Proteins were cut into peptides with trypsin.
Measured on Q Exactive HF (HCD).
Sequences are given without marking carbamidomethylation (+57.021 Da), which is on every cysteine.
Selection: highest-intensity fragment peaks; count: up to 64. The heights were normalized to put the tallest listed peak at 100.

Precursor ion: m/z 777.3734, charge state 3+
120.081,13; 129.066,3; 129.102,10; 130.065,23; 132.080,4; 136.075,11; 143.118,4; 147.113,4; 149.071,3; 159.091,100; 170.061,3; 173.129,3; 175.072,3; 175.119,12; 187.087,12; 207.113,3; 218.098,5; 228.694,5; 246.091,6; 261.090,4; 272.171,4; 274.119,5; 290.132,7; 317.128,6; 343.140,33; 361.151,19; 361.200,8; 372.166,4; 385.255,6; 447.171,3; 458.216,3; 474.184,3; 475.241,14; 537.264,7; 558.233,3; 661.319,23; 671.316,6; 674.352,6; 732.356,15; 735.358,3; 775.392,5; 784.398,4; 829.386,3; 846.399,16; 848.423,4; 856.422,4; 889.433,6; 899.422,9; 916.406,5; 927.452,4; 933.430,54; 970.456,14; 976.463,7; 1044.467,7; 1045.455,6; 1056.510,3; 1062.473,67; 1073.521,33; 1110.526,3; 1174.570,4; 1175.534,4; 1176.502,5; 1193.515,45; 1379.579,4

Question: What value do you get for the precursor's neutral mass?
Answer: A neutral mass of 2329.098 Da follows from (m/z − 1.00728) × 3.

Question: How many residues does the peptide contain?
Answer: 21 amino acid residues.

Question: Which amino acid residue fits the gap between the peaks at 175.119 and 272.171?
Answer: The separation is 97.052, consistent with proline (P) at residue mass 97.053.

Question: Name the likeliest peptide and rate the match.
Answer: {"SFHADLLDAWTPSNTSSDIPR": 0.99}

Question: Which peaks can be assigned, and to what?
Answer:
120.08 immonium F
159.09 immonium W
175.12 y1
207.11 a2
272.17 y2
372.17 b3
385.26 y3
537.26 y10^2
558.23 b5
671.32 b6
674.35 y6
775.39 y7
784.40 b7
889.43 y8
899.42 b8
970.46 b9
976.46 y9
1073.52 y10
1174.57 y11

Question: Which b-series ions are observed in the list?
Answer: b3, b5, b6, b7, b8 and b9.